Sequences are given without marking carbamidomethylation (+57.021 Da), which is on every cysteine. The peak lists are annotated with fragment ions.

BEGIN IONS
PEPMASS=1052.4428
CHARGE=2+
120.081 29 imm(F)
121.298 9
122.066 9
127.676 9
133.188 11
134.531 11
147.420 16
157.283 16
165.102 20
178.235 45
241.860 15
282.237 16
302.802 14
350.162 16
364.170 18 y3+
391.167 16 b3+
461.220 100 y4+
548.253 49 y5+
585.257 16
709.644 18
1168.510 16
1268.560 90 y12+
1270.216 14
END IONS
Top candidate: FQDEGCVTGSCLTTSPCGK
Confidence: strong, 90%
Cleavages seen: 5 of 18
Source protein: U3 small nucleolar RNA-associated protein 18 homolog (LOC113500680, A0A7E5WAX8)
Residues: 305-323
Taxon: Trichoplusia ni

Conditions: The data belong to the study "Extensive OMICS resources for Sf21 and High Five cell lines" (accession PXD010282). Species in the dataset: Spodoptera frugiperda and Trichoplusia ni. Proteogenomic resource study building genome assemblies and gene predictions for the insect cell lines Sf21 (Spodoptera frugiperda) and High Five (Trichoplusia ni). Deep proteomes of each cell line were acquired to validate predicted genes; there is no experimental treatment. Conditions of this sample: strain: High Five; material: cells; extract: tryptic peptides, high pH reversed-phase prefractionated; method: MaxQuant Andromeda peak list, HCD FTMS. For digestion, trypsin was used. Processing: isotope clusters collapsed and converted to charge 1; other peaks left as measured.